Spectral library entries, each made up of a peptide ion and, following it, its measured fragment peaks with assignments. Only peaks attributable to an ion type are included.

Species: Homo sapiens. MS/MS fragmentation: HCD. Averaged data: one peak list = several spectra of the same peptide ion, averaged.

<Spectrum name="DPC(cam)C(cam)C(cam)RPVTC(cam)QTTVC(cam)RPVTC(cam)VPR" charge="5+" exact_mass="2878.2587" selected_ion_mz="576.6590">
<peaks>
<Peak mz="101.07" intensity="63" label="Imm-Q"/>
<Peak mz="133.04" intensity="254" label="Imm-C(cam)"/>
<Peak mz="175.12" intensity="85" label="y1"/>
<Peak mz="185.09" intensity="253" label="a2"/>
<Peak mz="213.09" intensity="80" label="b2"/>
<Peak mz="255.15" intensity="106" label="y2-NH3"/>
<Peak mz="262.09" intensity="61" label="int TC(cam)"/>
<Peak mz="272.17" intensity="156" label="y2"/>
<Peak mz="289.10" intensity="46" label="int C(cam)Q"/>
<Peak mz="371.24" intensity="39" label="y3"/>
<Peak mz="373.12" intensity="81" label="b3"/>
<Peak mz="425.14" intensity="88" label="b6 2+"/>
<Peak mz="492.77" intensity="41" label="y8 2+"/>
<Peak mz="523.21" intensity="119" label="b8 2+"/>
<Peak mz="531.27" intensity="94" label="y4"/>
<Peak mz="564.28" intensity="41" label="y9-NH3 2+"/>
<Peak mz="564.72" intensity="103" label="b9-H2O 2+"/>
<Peak mz="572.79" intensity="616" label="y9 2+"/>
<Peak mz="573.73" intensity="137" label="b9 2+"/>
<Peak mz="622.32" intensity="730" label="y10 2+"/>
<Peak mz="632.32" intensity="62" label="y5"/>
<Peak mz="644.74" intensity="50" label="b10-H2O 2+"/>
<Peak mz="653.74" intensity="81" label="b10 2+"/>
<Peak mz="672.85" intensity="1000" label="y11 2+"/>
<Peak mz="717.77" intensity="40" label="b11 2+"/>
<Peak mz="723.37" intensity="479" label="y12 2+"/>
<Peak mz="778.39" intensity="39" label="y13-H2O 2+"/>
<Peak mz="787.40" intensity="50" label="y13 2+"/>
<Peak mz="828.44" intensity="196" label="y7"/>
<Peak mz="1045.41" intensity="54" label="b8"/>
</peaks>
</Spectrum>
P(correct): 0.99

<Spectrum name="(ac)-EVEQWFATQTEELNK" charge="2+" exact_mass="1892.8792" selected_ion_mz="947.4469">
<peaks>
<Peak mz="101.07" intensity="76" label="Imm-Q"/>
<Peak mz="102.06" intensity="137" label="Imm-E"/>
<Peak mz="120.08" intensity="64" label="Imm-F"/>
<Peak mz="129.10" intensity="132" label="y1-H2O"/>
<Peak mz="144.07" intensity="136" label="a1"/>
<Peak mz="147.11" intensity="109" label="y1"/>
<Peak mz="159.09" intensity="150" label="Imm-W"/>
<Peak mz="201.12" intensity="58" label="int VE-CO"/>
<Peak mz="229.12" intensity="75" label="int VE"/>
<Peak mz="230.11" intensity="61" label="int TQ"/>
<Peak mz="240.10" intensity="336" label="int EQ-H2O"/>
<Peak mz="243.13" intensity="905" label="a2"/>
<Peak mz="253.12" intensity="752" label="b2-H2O"/>
<Peak mz="258.11" intensity="538" label="int EQ"/>
<Peak mz="261.16" intensity="421" label="y2"/>
<Peak mz="271.13" intensity="628" label="b2"/>
<Peak mz="287.15" intensity="122" label="int QW-CO"/>
<Peak mz="315.15" intensity="126" label="int QW"/>
<Peak mz="357.18" intensity="98" label="int VEQ"/>
<Peak mz="360.14" intensity="84" label="int TEE"/>
<Peak mz="372.18" intensity="63" label="a3"/>
<Peak mz="374.24" intensity="334" label="y3"/>
<Peak mz="382.16" intensity="369" label="b3-H2O"/>
<Peak mz="400.17" intensity="462" label="b3"/>
<Peak mz="426.18" intensity="113" label="int EQW-H2O"/>
<Peak mz="444.19" intensity="82" label="int EQW"/>
<Peak mz="485.27" intensity="72" label="y4-H2O"/>
<Peak mz="503.28" intensity="391" label="y4"/>
<Peak mz="510.22" intensity="229" label="b4-H2O"/>
<Peak mz="528.23" intensity="623" label="b4"/>
<Peak mz="632.33" intensity="206" label="y5"/>
<Peak mz="686.32" intensity="70" label="a5"/>
<Peak mz="696.30" intensity="237" label="b5-H2O"/>
<Peak mz="714.31" intensity="716" label="b5"/>
<Peak mz="733.37" intensity="461" label="y6"/>
<Peak mz="738.86" intensity="102" label="y12-H2O 2+"/>
<Peak mz="844.41" intensity="123" label="y7-NH3"/>
<Peak mz="861.43" intensity="173" label="y7"/>
<Peak mz="932.42" intensity="60" label="b7"/>
<Peak mz="962.48" intensity="632" label="y8"/>
<Peak mz="1015.51" intensity="86" label="y9-H2O"/>
<Peak mz="1016.50" intensity="90" label="y9-NH3"/>
<Peak mz="1033.52" intensity="917" label="y9"/>
<Peak mz="1162.57" intensity="88" label="y10-H2O"/>
<Peak mz="1180.59" intensity="1000" label="y10"/>
<Peak mz="1349.65" intensity="61" label="y11-NH3"/>
<Peak mz="1366.67" intensity="404" label="y11"/>
<Peak mz="1494.73" intensity="64" label="y12"/>
</peaks>
</Spectrum>
P(correct): 0.99

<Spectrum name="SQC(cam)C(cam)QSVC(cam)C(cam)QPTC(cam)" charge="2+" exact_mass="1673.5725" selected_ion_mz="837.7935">
<peaks>
<Peak mz="101.07" intensity="36" label="Imm-Q"/>
<Peak mz="133.04" intensity="163" label="Imm-C(cam)"/>
<Peak mz="171.11" intensity="77" label="int PT-CO"/>
<Peak mz="179.05" intensity="347" label="y1"/>
<Peak mz="199.11" intensity="160" label="int PT"/>
<Peak mz="216.10" intensity="113" label="b2"/>
<Peak mz="262.09" intensity="35" label="y2-H2O"/>
<Peak mz="280.10" intensity="286" label="y2"/>
<Peak mz="289.10" intensity="120" label="int QC(cam)"/>
<Peak mz="321.07" intensity="183" label="int C(cam)C(cam)"/>
<Peak mz="347.14" intensity="33" label="int SVC(cam)"/>
<Peak mz="358.12" intensity="118" label="b3-H2O"/>
<Peak mz="359.14" intensity="141" label="y3-H2O"/>
<Peak mz="376.13" intensity="138" label="b3"/>
<Peak mz="377.15" intensity="1000" label="y3"/>
<Peak mz="449.13" intensity="401" label="int QC(cam)C(cam)"/>
<Peak mz="487.20" intensity="78" label="y4-H2O"/>
<Peak mz="488.18" intensity="26" label="y4-NH3"/>
<Peak mz="505.21" intensity="62" label="y4"/>
<Peak mz="518.15" intensity="57" label="b4-H2O"/>
<Peak mz="519.14" intensity="25" label="b4-NH3"/>
<Peak mz="536.16" intensity="84" label="b4"/>
<Peak mz="664.22" intensity="65" label="b5"/>
<Peak mz="733.24" intensity="36" label="b6-H2O"/>
<Peak mz="751.25" intensity="56" label="b6"/>
<Peak mz="807.25" intensity="32" label="y6-H2O"/>
<Peak mz="808.25" intensity="32" label="y6-NH3"/>
<Peak mz="825.27" intensity="52" label="y6"/>
<Peak mz="832.31" intensity="80" label="b7-H2O"/>
<Peak mz="850.32" intensity="43" label="b7"/>
</peaks>
</Spectrum>
P(correct): 0.99

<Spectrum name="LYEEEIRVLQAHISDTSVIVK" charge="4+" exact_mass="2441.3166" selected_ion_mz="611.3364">
<peaks>
<Peak mz="110.07" intensity="209" label="Imm-H"/>
<Peak mz="129.10" intensity="118" label="y1-H2O"/>
<Peak mz="130.09" intensity="81" label="y1-NH3"/>
<Peak mz="136.08" intensity="600" label="Imm-Y"/>
<Peak mz="147.11" intensity="187" label="y1"/>
<Peak mz="243.13" intensity="57" label="int EI"/>
<Peak mz="246.18" intensity="199" label="y2"/>
<Peak mz="249.16" intensity="759" label="a2"/>
<Peak mz="265.12" intensity="40" label="int YE-CO"/>
<Peak mz="277.15" intensity="138" label="b2"/>
<Peak mz="293.11" intensity="48" label="int YE"/>
<Peak mz="359.27" intensity="65" label="y3"/>
<Peak mz="549.81" intensity="87" label="y10 2+"/>
<Peak mz="646.41" intensity="42" label="y6"/>
<Peak mz="679.72" intensity="96" label="y18 3+"/>
<Peak mz="680.05" intensity="160" label="y18 3+ M+1"/>
<Peak mz="722.73" intensity="540" label="y19 3+"/>
<Peak mz="723.07" intensity="1000" label="y19 3+ M+1"/>
<Peak mz="741.39" intensity="64" label="b12 2+"/>
<Peak mz="777.09" intensity="426" label="y20 3+"/>
<Peak mz="777.42" intensity="846" label="y20 3+ M+1"/>
<Peak mz="848.47" intensity="324" label="y8"/>
<Peak mz="1042.54" intensity="57" label="b18 2+"/>
</peaks>
</Spectrum>
P(correct): 0.99

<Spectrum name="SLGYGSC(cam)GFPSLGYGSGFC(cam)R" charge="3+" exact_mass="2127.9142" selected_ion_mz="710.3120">
<peaks>
<Peak mz="120.08" intensity="242" label="Imm-F"/>
<Peak mz="133.04" intensity="57" label="Imm-C(cam)"/>
<Peak mz="136.08" intensity="574" label="Imm-Y"/>
<Peak mz="157.10" intensity="67" label="int PS-CO"/>
<Peak mz="167.08" intensity="91" label="int PS-H2O"/>
<Peak mz="173.13" intensity="362" label="a2"/>
<Peak mz="175.12" intensity="87" label="y1"/>
<Peak mz="185.09" intensity="102" label="int PS"/>
<Peak mz="193.10" intensity="222" label="int GY-CO"/>
<Peak mz="201.12" intensity="148" label="b2"/>
<Peak mz="221.09" intensity="82" label="int GY"/>
<Peak mz="258.15" intensity="110" label="b3"/>
<Peak mz="278.11" intensity="31" label="int GYG"/>
<Peak mz="305.09" intensity="37" label="int GSC(cam)"/>
<Peak mz="318.12" intensity="53" label="y2-NH3"/>
<Peak mz="333.15" intensity="37" label="y6-H2O 2+"/>
<Peak mz="335.15" intensity="58" label="y2"/>
<Peak mz="355.20" intensity="65" label="int PSLG"/>
<Peak mz="365.13" intensity="54" label="int C(cam)GF"/>
<Peak mz="414.68" intensity="29" label="y7-H2O 2+"/>
<Peak mz="443.19" intensity="51" label="y8-H2O 2+"/>
<Peak mz="482.22" intensity="77" label="y3"/>
<Peak mz="539.24" intensity="256" label="y4"/>
<Peak mz="547.25" intensity="39" label="b6-H2O"/>
<Peak mz="591.77" intensity="30" label="y11-H2O 2+"/>
<Peak mz="600.78" intensity="138" label="y11 2+"/>
<Peak mz="626.27" intensity="299" label="y5"/>
<Peak mz="665.28" intensity="57" label="y6-H2O"/>
<Peak mz="666.28" intensity="36" label="y6-H2O M+1"/>
<Peak mz="683.29" intensity="1000" label="y6"/>
<Peak mz="764.30" intensity="58" label="b8-H2O"/>
<Peak mz="782.32" intensity="63" label="b8"/>
<Peak mz="846.36" intensity="330" label="y7"/>
<Peak mz="885.37" intensity="50" label="y8-H2O"/>
<Peak mz="886.36" intensity="47" label="y8-NH3"/>
<Peak mz="901.39" intensity="46" label="a9"/>
<Peak mz="903.38" intensity="896" label="y8"/>
<Peak mz="911.37" intensity="123" label="b9-H2O"/>
<Peak mz="929.38" intensity="151" label="b9"/>
<Peak mz="1016.46" intensity="139" label="y9"/>
<Peak mz="1095.46" intensity="81" label="b11-H2O"/>
<Peak mz="1103.50" intensity="133" label="y10"/>
<Peak mz="1113.47" intensity="69" label="b11"/>
<Peak mz="1182.54" intensity="59" label="y11-H2O"/>
<Peak mz="1200.55" intensity="226" label="y11"/>
<Peak mz="1283.58" intensity="39" label="b13"/>
</peaks>
</Spectrum>
P(correct): 0.99